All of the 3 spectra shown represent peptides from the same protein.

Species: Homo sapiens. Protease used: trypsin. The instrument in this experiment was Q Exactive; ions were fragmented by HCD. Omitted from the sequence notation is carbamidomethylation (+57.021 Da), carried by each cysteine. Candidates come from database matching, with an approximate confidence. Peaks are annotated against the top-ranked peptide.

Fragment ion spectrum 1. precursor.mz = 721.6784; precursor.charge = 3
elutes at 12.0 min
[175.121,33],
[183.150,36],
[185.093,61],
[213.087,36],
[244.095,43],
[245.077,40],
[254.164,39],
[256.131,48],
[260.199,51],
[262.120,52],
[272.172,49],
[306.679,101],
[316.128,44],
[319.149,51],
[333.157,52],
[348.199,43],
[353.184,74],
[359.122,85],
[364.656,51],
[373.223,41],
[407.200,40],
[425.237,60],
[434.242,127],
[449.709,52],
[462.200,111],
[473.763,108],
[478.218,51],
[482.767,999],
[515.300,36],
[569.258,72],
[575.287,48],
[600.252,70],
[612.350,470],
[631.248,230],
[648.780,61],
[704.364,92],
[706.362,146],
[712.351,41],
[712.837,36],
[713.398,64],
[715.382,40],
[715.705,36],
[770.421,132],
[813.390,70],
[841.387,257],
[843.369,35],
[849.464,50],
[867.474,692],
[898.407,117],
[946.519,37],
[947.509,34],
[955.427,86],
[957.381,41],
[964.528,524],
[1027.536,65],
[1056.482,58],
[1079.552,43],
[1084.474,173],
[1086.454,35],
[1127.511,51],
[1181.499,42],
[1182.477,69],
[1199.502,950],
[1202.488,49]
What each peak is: 175.121 -> y1 +R, 272.172 -> y2 +P, 373.223 -> y3 +T, 515.300 -> y5 +AA, 612.350 -> y6 +P, 306.679 -> y6^2, 713.398 -> y7 +T, 770.421 -> y8 +G, 867.474 -> y9 +P, 434.242 -> y9^2, 964.528 -> y10 +P, 482.767 -> y10^2, 1079.552 -> y11 +D, 254.164 -> b2 +RP, 631.248 -> b5 +CGC, 316.128 -> b5^2, 364.656 -> b6^2 +P, 841.387 -> b7 +L, 898.407 -> b8 +G, 449.709 -> b8^2, 955.427 -> b9 +G, 478.218 -> b9^2, 1084.474 -> b10 +E, 1199.502 -> b11 +D, 600.252 -> b11^2, 648.780 -> b12^2 +P, 348.199 -> y7-H2O^2, 849.464 -> y9-H2O, 425.237 -> y9-H2O^2, 946.519 -> y10-H2O, 947.509 -> y10-NH3, 473.763 -> y10-H2O^2, 1181.499 -> b11-H2O, 1182.477 -> b11-NH3, 813.390 -> a7, 1056.482 -> a10, 185.093 -> DP-CO internal, 213.087 -> DP internal, 244.095 -> GGE internal, 245.077 -> ED internal, 256.131 -> PGT internal, 353.184 -> PPGT internal, 359.122 -> GGED internal, 569.258 -> PLGGED internal
Proposed sequence: RPCGCPLGGEDPPGTPAATPR - confident

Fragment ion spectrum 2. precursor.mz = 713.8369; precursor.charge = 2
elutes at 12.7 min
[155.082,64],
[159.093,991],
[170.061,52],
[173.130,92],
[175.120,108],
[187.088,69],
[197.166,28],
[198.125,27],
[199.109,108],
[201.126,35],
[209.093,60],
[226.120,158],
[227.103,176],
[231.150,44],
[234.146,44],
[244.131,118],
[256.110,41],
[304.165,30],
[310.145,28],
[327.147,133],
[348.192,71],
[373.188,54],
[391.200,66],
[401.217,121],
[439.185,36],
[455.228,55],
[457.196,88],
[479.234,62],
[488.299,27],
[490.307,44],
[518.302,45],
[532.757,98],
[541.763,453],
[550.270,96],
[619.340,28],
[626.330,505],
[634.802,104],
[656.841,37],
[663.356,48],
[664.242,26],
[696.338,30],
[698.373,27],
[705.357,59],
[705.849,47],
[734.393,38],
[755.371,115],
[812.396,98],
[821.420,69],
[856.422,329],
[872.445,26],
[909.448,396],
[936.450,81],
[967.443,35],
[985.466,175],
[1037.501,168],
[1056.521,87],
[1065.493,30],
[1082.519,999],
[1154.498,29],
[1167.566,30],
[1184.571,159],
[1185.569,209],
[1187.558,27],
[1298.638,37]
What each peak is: 175.120 -> y1 +R, 304.165 -> y2 +E, 401.217 -> y3 +P, 626.330 -> y5 +PQ, 755.371 -> y6 +E, 856.422 -> y7 +T, 985.466 -> y8 +E, 1082.519 -> y9 +P, 541.763 -> y9^2, 634.802 -> y10^2 +W, 1065.493 -> y9-NH3, 532.757 -> y9-H2O^2, 327.147 -> b3-H2O, 198.125 -> PQ-CO internal, 199.109 -> PE-CO internal, 209.093 -> PE-H2O internal, 226.120 -> PQ internal, 227.103 -> PE internal, 457.196 -> PETE internal, 159.093 -> immonium W
Proposed sequence: ASWPETEPQPER - confident

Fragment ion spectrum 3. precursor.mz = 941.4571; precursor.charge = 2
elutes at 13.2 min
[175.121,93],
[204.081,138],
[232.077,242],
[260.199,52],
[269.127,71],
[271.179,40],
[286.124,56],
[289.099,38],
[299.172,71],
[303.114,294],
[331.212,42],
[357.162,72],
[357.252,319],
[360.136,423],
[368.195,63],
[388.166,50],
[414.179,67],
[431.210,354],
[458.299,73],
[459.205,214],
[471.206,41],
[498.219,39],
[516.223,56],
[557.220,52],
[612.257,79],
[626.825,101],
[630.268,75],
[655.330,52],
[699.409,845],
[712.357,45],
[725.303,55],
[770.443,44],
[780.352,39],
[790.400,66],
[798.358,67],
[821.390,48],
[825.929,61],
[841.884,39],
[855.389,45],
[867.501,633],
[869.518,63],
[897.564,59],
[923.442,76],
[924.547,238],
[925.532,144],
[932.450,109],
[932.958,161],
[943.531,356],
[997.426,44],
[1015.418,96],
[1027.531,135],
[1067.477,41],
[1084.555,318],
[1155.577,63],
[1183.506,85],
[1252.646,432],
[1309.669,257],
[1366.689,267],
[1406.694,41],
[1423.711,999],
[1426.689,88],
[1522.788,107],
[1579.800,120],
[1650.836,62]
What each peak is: 260.199 -> y2 +LK, 357.252 -> y3 +P, 458.299 -> y4 +T, 699.409 -> y7 +PGS, 770.443 -> y8 +A, 867.501 -> y9 +P, 1027.531 -> y10 +C, 1084.555 -> y11 +G, 1155.577 -> y12 +A, 1252.646 -> y13 +P, 626.825 -> y13^2, 1309.669 -> y14 +G, 655.330 -> y14^2, 1366.689 -> y15 +G, 1423.711 -> y16 +G, 712.357 -> y16^2, 1522.788 -> y17 +V, 1579.800 -> y18 +G, 790.400 -> y18^2, 1650.836 -> y19 +A, 825.929 -> y19^2, 232.077 -> b2 +CA, 303.114 -> b3 +A, 360.136 -> b4 +G, 459.205 -> b5 +V, 516.223 -> b6 +G, 630.268 -> b8 +GG, 798.358 -> b10 +PA, 855.389 -> b11 +G, 1015.418 -> b12 +C, 1183.506 -> b14 +PA, 1406.694 -> y16-NH3, 498.219 -> b6-H2O, 612.257 -> b8-H2O, 780.352 -> b10-H2O, 204.081 -> a2, 431.210 -> a5, 932.450 -> precursor-H2O^2, 269.127 -> GGGP internal, 289.099 -> AGC internal, 299.172 -> AAGV internal, 932.958 -> precursor-H2O^2 isotope
Proposed sequence: CAAGVGGGPAGCPAPGSTPLK - confident

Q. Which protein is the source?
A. Immediate early response gene 5 protein (IER5, Q5VY09).

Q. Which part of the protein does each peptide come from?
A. ASWPETEPQPER (93-104), RPCGCPLGGEDPPGTPAATPR (174-194), CAAGVGGGPAGCPAPGSTPLK (220-240).

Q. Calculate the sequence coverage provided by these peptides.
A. 54 of its 327 residues (17%).